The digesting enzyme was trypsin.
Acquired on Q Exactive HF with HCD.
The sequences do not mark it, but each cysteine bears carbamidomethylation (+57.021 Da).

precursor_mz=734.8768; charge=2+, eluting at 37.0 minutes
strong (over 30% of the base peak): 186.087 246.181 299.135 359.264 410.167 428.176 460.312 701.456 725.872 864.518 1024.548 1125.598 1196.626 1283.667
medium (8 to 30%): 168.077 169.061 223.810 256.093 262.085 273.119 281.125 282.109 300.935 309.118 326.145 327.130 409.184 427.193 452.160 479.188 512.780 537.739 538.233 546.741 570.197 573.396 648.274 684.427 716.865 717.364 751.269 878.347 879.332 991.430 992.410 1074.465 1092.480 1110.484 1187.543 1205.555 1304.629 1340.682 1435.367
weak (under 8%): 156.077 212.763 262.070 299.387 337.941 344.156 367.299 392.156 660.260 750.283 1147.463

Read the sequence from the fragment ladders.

The precursor at m/z 734.8768 with charge 2+ has a neutral mass of 1467.739 Da.

Series: y; read from: C-terminus; start: water plus a proton (19.018):
y2 246.181: +227.163 = a mass that would fit K + V
y3 359.264: +113.083 = L/I
y4 460.312: +101.048 = T
y5 573.396: +113.084 = L/I
y6 701.456: +128.060 = Q
y7 864.518: +163.062 = Y
y8 1024.548: +160.030 = C(+57.02)
y9 1125.598: +101.050 = T
y10 1196.626: +71.028 = A
y11 1283.667: +87.041 = S
y12 1340.682: +57.015 = G
Last y ion to MH+: 128.06 = Q

Starting from a proton (1.007), the b series reads from the N-terminus:
b2 186.087: +185.080 = a mass that would fit A + N, or G + Q
b3 273.119: +87.032 = S
b4 344.156: +71.037 = A
b ion 1110.484: +766.328 = an unresolved gap
Last b -> MH+ - H2O (whole peptide): 340.25 = an unresolved gap

So far the sequence reads QGSATCYQLTL[gap 227.163], with masses in place of the unread parts. Read L as L or I.

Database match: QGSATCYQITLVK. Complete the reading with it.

The gap of 227.163 is VK, calculated 227.163.
Whole peptide: calculated 1467.739 Da, measured 1467.739.

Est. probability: 0.99
Identified fragments:
m/z 246.181: y2
m/z 359.264: y3
m/z 460.312: y4
m/z 573.396: y5
m/z 701.456: y6
m/z 864.518: y7
m/z 1024.548: y8
m/z 512.780: y8^2
m/z 1125.598: y9
m/z 1196.626: y10
m/z 1283.667: y11
m/z 1340.682: y12
m/z 186.087: b2
m/z 273.119: b3
m/z 344.156: b4
m/z 1110.484: b10
m/z 684.427: y6-17
m/z 168.077: b2-18
m/z 169.061: b2-17
m/z 256.093: b3-17
m/z 326.145: b4-18
m/z 327.130: b4-17
m/z 427.193: b5-18
m/z 428.176: b5-17
m/z 750.283: b7-18
m/z 751.269: b7-17
m/z 878.347: b8-18
m/z 879.332: b8-17
m/z 991.430: b9-18
m/z 992.410: b9-17
m/z 1092.480: b10-18
m/z 1205.555: b11-18
m/z 1304.629: b12-18
m/z 725.872: p-18^2
m/z 262.085: internal TC
m/z 452.160: internal CYQ